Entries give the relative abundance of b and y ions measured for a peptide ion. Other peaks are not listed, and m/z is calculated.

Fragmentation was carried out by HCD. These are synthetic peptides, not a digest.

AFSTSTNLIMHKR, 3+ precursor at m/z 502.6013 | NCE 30
175.12  15.9 [y1]
219.11  22.1 [b2]
286.16  2.3 [y4++]
303.21  5.2 [y2]
306.14  3.7 [b3]
399.24  1.1 [y6++]
440.27  13.7 [y3]
456.27  6.3 [y7++]
506.79  13.4 [y8++]
550.31  30.1 [y9++]
571.31  34.3 [y4]
600.83  26.0 [y10++]
644.35  100.0 [y11++]
684.40  29.7 [y5]
717.88  5.6 [y12++]
797.48  14.6 [y6]
911.52  13.6 [y7]
1012.57  5.7 [y8]
1099.60  8.4 [y9]

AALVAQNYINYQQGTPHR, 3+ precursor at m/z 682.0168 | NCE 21
143.08  7.0 [b2]
175.12  2.0 [y1]
205.12  0.5 [y3++]
256.17  37.4 [b3]
312.18  0.4 [y2]
348.18  0.9 [y6++]
355.23  19.5 [b4]
409.23  9.2 [y3]
412.21  0.9 [y7++]
426.27  7.5 [b5]
493.74  1.7 [y8++]
510.28  1.1 [y4]
550.77  3.3 [y9++]
554.33  2.1 [b6]
567.30  5.7 [y5]
607.31  4.5 [y10++]
668.37  1.3 [b7]
688.84  5.5 [y11++]
695.36  5.2 [y6]
745.86  16.3 [y12++]
809.89  27.4 [y13++]
823.42  3.3 [y7]
831.44  1.6 [b8]
845.41  100.0 [y14++]
894.94  48.4 [y15++]
944.52  0.9 [b9]
951.48  13.6 [y16++]
986.48  1.9 [y8]
987.00  0.9 [y17++]
1058.56  1.6 [b10]
1100.52  3.5 [y9]
1213.61  1.6 [y10]
1221.63  0.9 [b11]

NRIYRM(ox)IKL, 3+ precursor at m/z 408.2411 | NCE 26
132.10  43.7 [y1]
260.20  6.0 [y2]
271.15  3.8 [b2]
338.71  2.1 [y5++]
352.20  11.4 [b5++]
373.28  1.2 [y3]
384.24  5.9 [b3]
420.24  1.6 [y6++]
425.72  32.1 [b6++]
476.79  3.4 [y7++]
482.26  57.2 [b7++]
520.32  2.1 [y4]
546.31  100.0 [b8++]

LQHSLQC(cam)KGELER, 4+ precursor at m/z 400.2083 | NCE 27
175.12  22.4 [y1]
190.11  3.7 [b3++]
209.13  1.6 [y3++]
233.62  6.2 [b4++]
242.15  5.2 [b2]
290.17  2.0 [b5++]
302.16  2.0 [y5++]
304.16  24.3 [y2]
354.20  2.1 [b6++]
366.21  13.8 [y6++]
378.20  2.4 [y9+++]
379.21  17.2 [b3]
417.25  38.1 [y3]
446.22  59.7 [y7++]
452.89  35.7 [y11+++]
466.24  21.0 [b4]
495.58  20.5 [y12+++]
510.25  26.8 [y8++]
546.29  16.1 [y4]
566.79  15.8 [y9++]
579.32  4.0 [b5]
591.29  4.9 [b10++]
603.31  100.0 [y5]
610.31  60.0 [y10++]
678.84  3.4 [y11++]
707.38  2.2 [b6]
731.40  17.6 [y6]
867.41  1.3 [b7]
891.44  8.8 [y7]
1019.49  1.5 [y8]

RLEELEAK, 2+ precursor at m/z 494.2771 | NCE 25
147.11  22.2 [y1]
218.15  74.5 [y2]
347.19  2.9 [y3]
385.71  1.0 [b6++]
399.24  2.7 [b3]
460.28  7.5 [y4]
528.28  13.5 [b4]
589.32  2.9 [y5]
641.36  10.8 [b5]
718.36  0.7 [y6]
770.40  100.0 [b6]
831.45  1.8 [y7]
841.44  34.4 [b7]

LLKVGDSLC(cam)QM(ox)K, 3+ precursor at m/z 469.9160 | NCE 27
147.11  5.7 [y1]
211.61  0.9 [y3++]
227.18  14.4 [b2]
291.62  13.8 [y4++]
294.15  10.7 [y2]
313.70  1.4 [b6++]
348.16  7.0 [y5++]
355.27  1.6 [b3]
357.21  6.1 [b7++]
391.68  2.0 [y6++]
413.76  0.9 [b8++]
422.21  8.6 [y3]
454.34  3.7 [b4]
477.70  0.8 [y8++]
511.36  2.0 [b5]
527.24  1.4 [y9++]
582.24  100.0 [y4]
591.29  63.1 [y10++]
626.39  8.5 [b6]
631.32  4.7 [b11++]
647.83  55.8 [y11++]
695.32  6.1 [y5]
713.42  42.7 [b7]
782.35  6.6 [y6]
826.50  6.6 [b8]
897.38  0.9 [y7]
954.40  11.6 [y8]
1053.47  11.6 [y9]

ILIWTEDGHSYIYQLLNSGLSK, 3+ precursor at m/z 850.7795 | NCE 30
147.11  1.8 [y1]
227.18  100.0 [b2]
234.14  16.7 [y2]
340.26  15.5 [b3]
347.23  5.2 [y3]
404.25  10.6 [y4]
491.28  19.9 [y5]
526.34  5.1 [b4]
605.33  35.1 [y6]
714.86  1.2 [b12++]
718.41  40.3 [y7]
796.39  1.5 [b13++]
811.93  3.5 [y14++]
831.49  31.9 [y8]
840.44  4.2 [y15++]
860.42  1.1 [b14++]
897.95  4.8 [y16++]
959.55  18.2 [y9]
962.48  9.5 [y17++]
1013.00  36.0 [y18++]
1065.54  1.3 [b9]
1106.04  42.5 [y19++]
1122.62  26.9 [y10]
1152.57  1.8 [b10]
1162.58  32.0 [y20++]
1219.12  6.4 [y21++]
1235.70  11.4 [y11]
1315.63  6.5 [b11]
1398.76  6.2 [y12]
1428.72  7.3 [b12]
1485.79  9.4 [y13]
1591.78  1.4 [b13]
1622.85  1.3 [y14]
1719.84  1.2 [b14]

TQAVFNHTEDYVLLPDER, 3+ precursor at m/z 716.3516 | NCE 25
175.12  4.1 [y1]
230.11  45.8 [b2]
258.62  9.7 [y4++]
301.15  18.8 [b3]
304.16  33.4 [y2]
315.17  5.4 [y5++]
371.71  1.3 [y6++]
400.22  5.7 [b4]
419.19  2.1 [y3]
421.24  1.5 [y7++]
450.22  0.4 [b8++]
502.77  0.4 [y8++]
514.74  1.1 [b9++]
516.24  100.0 [y4]
547.29  0.7 [b5]
572.26  14.0 [b10++]
629.33  47.7 [y5]
653.79  35.6 [b11++]
703.32  25.1 [b12++]
742.41  73.9 [y6]
743.86  3.9 [y12++]
759.86  9.3 [b13++]
798.39  0.8 [b7]
800.88  4.6 [y13++]
816.41  1.5 [b14++]
841.48  12.7 [y7]
874.42  13.4 [y14++]
899.44  0.8 [b8]
923.95  14.3 [y15++]
959.47  62.7 [y16++]
1004.54  4.9 [y8]
1023.50  0.5 [y17++]
1028.48  1.8 [b9]
1119.57  2.7 [y9]
1143.51  10.4 [b10]
1248.61  2.4 [y10]
1306.57  11.9 [b11]
1349.66  2.8 [y11]
1405.64  9.1 [b12]
1486.72  0.6 [y12]
1518.72  4.1 [b13]
1631.81  0.6 [b14]

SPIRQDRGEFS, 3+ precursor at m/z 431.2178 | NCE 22
106.05  25.8 [y1]
185.09  3.6 [b2]
227.64  0.9 [b4++]
253.12  6.4 [y2]
298.18  0.4 [b3]
349.19  0.4 [b6++]
427.24  1.4 [b7++]
455.75  0.8 [b8++]
497.74  3.7 [y8++]
520.27  70.7 [b9++]
554.28  25.9 [y9++]
593.80  100.0 [b10++]
595.28  0.5 [y5]
602.81  21.2 [y10++]
697.36  0.4 [b6]
710.31  0.4 [y6]
838.37  0.4 [y7]

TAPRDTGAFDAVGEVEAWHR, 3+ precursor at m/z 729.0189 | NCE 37
173.09  15.2 [b2]
175.12  56.3 [y1]
312.18  11.1 [y2]
498.26  15.5 [y3]
516.74  7.4 [b10++]
541.27  6.7 [b5]
552.26  7.4 [b11++]
569.29  39.4 [y4]
698.34  35.2 [y5]
699.34  9.1 [b7]
770.38  36.3 [b8]
797.41  29.2 [y6]
917.45  11.3 [b9]
926.45  16.7 [y7]
983.47  100.0 [y8]
1032.47  80.2 [b10]
1082.54  18.3 [y9]
1103.51  38.2 [b11]
1153.57  8.4 [y10]
1202.58  6.2 [b12]

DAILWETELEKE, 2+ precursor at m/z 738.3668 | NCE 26
148.06  5.8 [y1]
187.07  21.8 [b2]
276.16  24.3 [y2]
300.16  100.0 [b3]
405.20  8.3 [y3]
413.24  32.1 [b4]
518.28  8.6 [y4]
532.25  5.3 [y8++]
588.79  8.5 [y9++]
599.32  10.1 [b5]
645.33  4.5 [y10++]
647.32  7.2 [y5]
728.36  5.0 [b6]
748.37  17.3 [y6]
829.41  1.6 [b7]
877.41  39.4 [y7]
958.45  3.0 [b8]
1063.49  78.9 [y8]
1071.54  3.3 [b9]
1176.58  43.1 [y9]
1200.58  2.0 [b10]
1289.66  2.7 [y10]